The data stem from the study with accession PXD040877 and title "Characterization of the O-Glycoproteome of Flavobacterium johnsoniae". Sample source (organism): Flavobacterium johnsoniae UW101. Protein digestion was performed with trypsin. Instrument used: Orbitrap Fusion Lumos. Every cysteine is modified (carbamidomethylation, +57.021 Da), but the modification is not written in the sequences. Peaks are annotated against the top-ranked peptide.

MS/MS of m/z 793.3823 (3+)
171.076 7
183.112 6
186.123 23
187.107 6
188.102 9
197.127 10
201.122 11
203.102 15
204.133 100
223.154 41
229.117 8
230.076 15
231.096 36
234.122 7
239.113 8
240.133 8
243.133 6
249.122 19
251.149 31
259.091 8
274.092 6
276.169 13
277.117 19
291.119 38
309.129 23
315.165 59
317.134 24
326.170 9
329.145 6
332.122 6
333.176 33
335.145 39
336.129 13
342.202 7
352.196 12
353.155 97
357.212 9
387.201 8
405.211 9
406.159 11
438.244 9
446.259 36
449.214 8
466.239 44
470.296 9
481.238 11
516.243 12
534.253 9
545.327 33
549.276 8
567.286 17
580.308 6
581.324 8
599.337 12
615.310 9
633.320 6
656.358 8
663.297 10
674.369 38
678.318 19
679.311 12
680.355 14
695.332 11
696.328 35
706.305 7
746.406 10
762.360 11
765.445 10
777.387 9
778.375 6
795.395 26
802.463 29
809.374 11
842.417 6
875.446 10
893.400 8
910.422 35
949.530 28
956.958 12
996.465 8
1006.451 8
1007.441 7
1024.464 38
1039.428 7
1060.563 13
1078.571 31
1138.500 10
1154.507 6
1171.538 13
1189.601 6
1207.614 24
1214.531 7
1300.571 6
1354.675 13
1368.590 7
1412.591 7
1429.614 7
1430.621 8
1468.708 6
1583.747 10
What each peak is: 204.13 -> y2 +GK, 333.18 -> y3 +E, 446.26 -> y4 +L, 545.33 -> y5 +V, 674.37 -> y6 +E, 802.46 -> y7 +K, 949.53 -> y8 +F, 1078.57 -> y9 +E, 1207.61 -> y10 +E, 1354.68 -> y11 +F, 1583.75 -> y13 +N[+0.9840]N, 956.96 -> y16^2+ +TEV, 353.16 -> b3 +NTH, 466.24 -> b4 +I, 567.29 -> b5 +T, 696.33 -> b6 +E, 795.40 -> b7 +V, 910.42 -> b8 +N[+0.9840], 1024.46 -> b9 +N, 1171.54 -> b10 +F, 1300.57 -> b11 +E, 1429.61 -> b12 +E, 186.12 -> y2-18, 187.11 -> y2-17, 315.17 -> y3-18, 656.36 -> y6-18, 1060.56 -> y9-18, 1189.60 -> y10-18, 335.15 -> b3-18, 336.13 -> b3-17, 449.21 -> b4-17, 549.28 -> b5-18, 678.32 -> b6-18, 777.39 -> b7-18, 778.38 -> b7-17, 893.40 -> b8-17, 1006.45 -> b9-18, 1007.44 -> b9-17, 1154.51 -> b10-17, 1412.59 -> b12-17, 706.31 -> b12-18^2+, 188.10 -> a2, 438.24 -> a4, 996.47 -> a9, 201.12 -> internal EV-28, 203.10 -> internal TE-28, 223.15 -> internal HI-28, 229.12 -> internal EV, 230.08 -> internal N[+0.9840]N, 231.10 -> internal TE, 239.11 -> internal TH, 243.13 -> internal LE, 249.12 -> internal FE-28, 251.15 -> internal HI, 259.09 -> internal EE, 276.17 -> internal FK, 277.12 -> internal FE, 329.15 -> internal VN[+0.9840]N, 342.20 -> internal EVL, 352.20 -> internal THI, 357.21 -> internal KEV, 387.20 -> internal EFK-18, 405.21 -> internal EFK, 406.16 -> internal FEE, 470.30 -> internal KEVL, 481.24 -> internal HITE, 534.25 -> internal EEFK, 1430.62 -> b12 isotope
Best candidate: NTHITEVN[+0.9840]NFEEFKEVLEGK
Match probability: 0.95
Elemental formula: C105H160N26O37
Monoisotopic mass: 2377.1438 Da
Mass error: -7.9 ppm
Intensity explained: 80%
Backbone bonds with an ion: 16 of 19
Protein: Proline--tRNA ligase (proS, A5FA31)
Neutral mass: 2377.125 Da